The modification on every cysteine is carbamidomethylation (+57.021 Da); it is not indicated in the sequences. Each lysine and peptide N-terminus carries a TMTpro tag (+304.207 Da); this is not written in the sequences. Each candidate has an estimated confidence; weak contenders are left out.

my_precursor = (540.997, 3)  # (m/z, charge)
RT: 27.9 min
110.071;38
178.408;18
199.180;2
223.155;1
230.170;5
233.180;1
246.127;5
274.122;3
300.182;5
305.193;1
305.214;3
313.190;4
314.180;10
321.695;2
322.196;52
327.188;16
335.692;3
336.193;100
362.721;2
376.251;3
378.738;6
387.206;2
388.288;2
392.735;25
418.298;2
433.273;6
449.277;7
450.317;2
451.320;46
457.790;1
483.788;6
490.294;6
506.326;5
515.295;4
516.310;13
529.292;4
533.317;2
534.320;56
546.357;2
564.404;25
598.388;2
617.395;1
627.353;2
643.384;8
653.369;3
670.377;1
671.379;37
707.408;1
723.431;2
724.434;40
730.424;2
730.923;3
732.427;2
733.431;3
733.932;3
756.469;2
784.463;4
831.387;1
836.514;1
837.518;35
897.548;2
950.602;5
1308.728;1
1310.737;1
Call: AGTHILCIK
Probability: 99%
Modified residues: only the fixed ones
Molecular formula: C60[13C]14H127N15[15N]4O18S
Calculated mass: 1619.9678 Da
Bonds covered: 8 of 8
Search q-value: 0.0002
From protein: Pyruvate carboxylase, mitochondrial (PC, P11498)
Residues: 733-741
Measured neutral mass: 1619.969 Da
Stretches of unproven order: none
Ions assigned:
110.071;38 (immonium H)
178.408;18 (n/a)
199.180;2 (n/a)
223.155;1 (n/a)
230.170;5 (n/a)
233.180;1 (n/a)
246.127;5 (internal LC-CO)
274.122;3 (internal LC)
300.182;5 (n/a)
305.193;1 (n/a)
305.214;3 (tag ion)
313.190;4 (n/a)
314.180;10 (n/a)
321.695;2 (n/a)
322.196;52 (n/a)
327.188;16 (b4-H2O^2)
335.692;3 (n/a)
336.193;100 (b4^2)
362.721;2 (y3^2)
376.251;3 (b1)
378.738;6 (n/a)
387.206;2 (internal ILC)
388.288;2 (n/a)
392.735;25 (b5^2)
418.298;2 (n/a)
433.273;6 (b2)
449.277;7 (b6^2)
450.317;2 (n/a)
451.320;46 (y1)
457.790;1 (n/a)
483.788;6 (n/a)
490.294;6 (n/a)
506.326;5 (a3)
515.295;4 (n/a)
516.310;13 (b3-H2O)
529.292;4 (b7^2)
533.317;2 (n/a)
534.320;56 (b3)
546.357;2 (n/a)
564.404;25 (y2)
598.388;2 (n/a)
617.395;1 (n/a)
627.353;2 (n/a)
643.384;8 (a4)
653.369;3 (b4-H2O)
670.377;1 (n/a)
671.379;37 (b4)
707.408;1 (y3-NH3)
723.431;2 (n/a)
724.434;40 (y3)
730.424;2 (n/a)
730.923;3 (n/a)
732.427;2 (n/a)
733.431;3 (n/a)
733.932;3 (n/a)
756.469;2 (a5)
784.463;4 (b5)
831.387;1 (n/a)
836.514;1 (n/a)
837.518;35 (y4)
897.548;2 (b6)
950.602;5 (y5)
1308.728;1 (n/a)
1310.737;1 (n/a)

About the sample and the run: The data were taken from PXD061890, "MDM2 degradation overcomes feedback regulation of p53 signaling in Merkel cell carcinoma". Species of origin: Homo sapiens. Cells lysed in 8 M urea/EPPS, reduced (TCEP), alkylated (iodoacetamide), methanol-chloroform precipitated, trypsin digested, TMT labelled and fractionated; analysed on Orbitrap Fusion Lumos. The protease here was trypsin. How were the spectra acquired? On Orbitrap Fusion Lumos, using HCD.